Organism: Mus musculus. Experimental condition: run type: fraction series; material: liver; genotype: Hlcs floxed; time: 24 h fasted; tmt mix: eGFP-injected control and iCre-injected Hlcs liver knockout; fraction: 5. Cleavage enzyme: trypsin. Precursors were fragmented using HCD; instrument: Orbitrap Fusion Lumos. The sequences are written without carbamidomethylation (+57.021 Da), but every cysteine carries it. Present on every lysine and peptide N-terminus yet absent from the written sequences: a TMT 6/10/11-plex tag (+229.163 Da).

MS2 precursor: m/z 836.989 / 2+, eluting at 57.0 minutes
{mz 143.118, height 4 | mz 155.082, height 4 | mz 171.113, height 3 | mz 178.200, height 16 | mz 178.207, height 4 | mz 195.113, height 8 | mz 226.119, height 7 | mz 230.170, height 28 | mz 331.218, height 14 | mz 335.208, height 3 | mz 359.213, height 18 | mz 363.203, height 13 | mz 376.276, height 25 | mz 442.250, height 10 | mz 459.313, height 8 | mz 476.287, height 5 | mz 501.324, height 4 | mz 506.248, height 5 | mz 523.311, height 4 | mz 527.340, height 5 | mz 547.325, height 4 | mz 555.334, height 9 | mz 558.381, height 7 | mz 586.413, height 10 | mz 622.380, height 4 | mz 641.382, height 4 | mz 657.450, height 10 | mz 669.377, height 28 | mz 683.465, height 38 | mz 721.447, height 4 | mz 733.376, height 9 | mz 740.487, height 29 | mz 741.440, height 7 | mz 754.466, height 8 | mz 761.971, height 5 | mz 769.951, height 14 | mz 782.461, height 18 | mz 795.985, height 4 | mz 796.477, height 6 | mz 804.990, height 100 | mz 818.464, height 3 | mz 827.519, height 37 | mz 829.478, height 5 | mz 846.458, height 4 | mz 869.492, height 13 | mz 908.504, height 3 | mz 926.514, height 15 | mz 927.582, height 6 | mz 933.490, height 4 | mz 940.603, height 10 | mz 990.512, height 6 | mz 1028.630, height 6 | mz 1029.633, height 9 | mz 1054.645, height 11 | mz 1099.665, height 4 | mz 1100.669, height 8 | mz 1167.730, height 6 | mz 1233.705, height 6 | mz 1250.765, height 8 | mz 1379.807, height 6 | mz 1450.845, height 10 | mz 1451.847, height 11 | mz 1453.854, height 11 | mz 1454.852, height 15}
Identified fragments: y1 +K 376.28 | y3 +PL 586.41 | y4 +P 683.47 | y5 +G 740.49 | y6 +S 827.52 | y7 +I 940.60 | y8 +N 1054.65 | y9 +L 1167.73 | b1 +E 359.21 | b2 +M(+15.99) 506.25 | b4 +LN 733.38 | b5 +I 846.46 | b6 +S 933.49 | b7 +G 990.51 | y10-CH4SO 1250.77 | b2-CH4SO 442.25 | b3-CH4SO 555.33 | b4-CH4SO 669.38 | b5-CH4SO 782.46 | b6-CH4SO 869.49 | b7-CH4SO 926.51 | b10-CH4SO 1233.71 | a1 331.22 | a5 818.46 | p-CH4SO++ 804.99 | whole tag 230.17
Rank 1: EM(+15.99)LNISGPPLK
Estimated probability: 99%
Could also be: none
PTMs: oxidation on M2; Molecular formula: C69[13C]8H131N15[15N]2O21S; Calculated monoisotopic mass: 1671.9635 Da; Share of listed intensity explained: 64%; Organism: Mus musculus; Observed mass: 1671.963 Da; Order taken from the database: P9-L10